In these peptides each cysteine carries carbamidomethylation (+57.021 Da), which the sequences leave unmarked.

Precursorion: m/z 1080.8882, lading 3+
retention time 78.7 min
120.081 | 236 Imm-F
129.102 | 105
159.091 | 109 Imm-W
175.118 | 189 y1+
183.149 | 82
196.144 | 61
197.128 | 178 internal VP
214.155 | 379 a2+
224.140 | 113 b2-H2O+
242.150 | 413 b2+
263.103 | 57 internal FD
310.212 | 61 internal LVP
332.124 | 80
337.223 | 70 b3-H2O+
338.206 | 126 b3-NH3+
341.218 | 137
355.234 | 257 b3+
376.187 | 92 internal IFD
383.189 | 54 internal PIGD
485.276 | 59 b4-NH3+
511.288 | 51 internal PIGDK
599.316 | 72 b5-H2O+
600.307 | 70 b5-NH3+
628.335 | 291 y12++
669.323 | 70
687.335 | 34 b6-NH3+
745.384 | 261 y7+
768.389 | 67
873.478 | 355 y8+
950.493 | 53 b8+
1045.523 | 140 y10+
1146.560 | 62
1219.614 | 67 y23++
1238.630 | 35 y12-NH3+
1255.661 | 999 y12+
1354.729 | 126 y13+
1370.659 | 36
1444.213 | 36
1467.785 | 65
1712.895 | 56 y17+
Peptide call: QLIFDSVFSASFWGGMLVPIGDKPSSIADR, 0.90
PTMs: none; Molecular formula: C149H226N36O43S; Error: +3.2 ppm; Share of listed intensity explained: 86%; Cleavages seen: 11 of 29; Organism: Homo sapiens

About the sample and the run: In terms of species, the sample is from Homo sapiens. Conditions of this sample: run type: fraction series; material: kidney cortex biopsy, pooled; fraction: gel slice 13. The sample was digested using trypsin. Run on Q Exactive HF.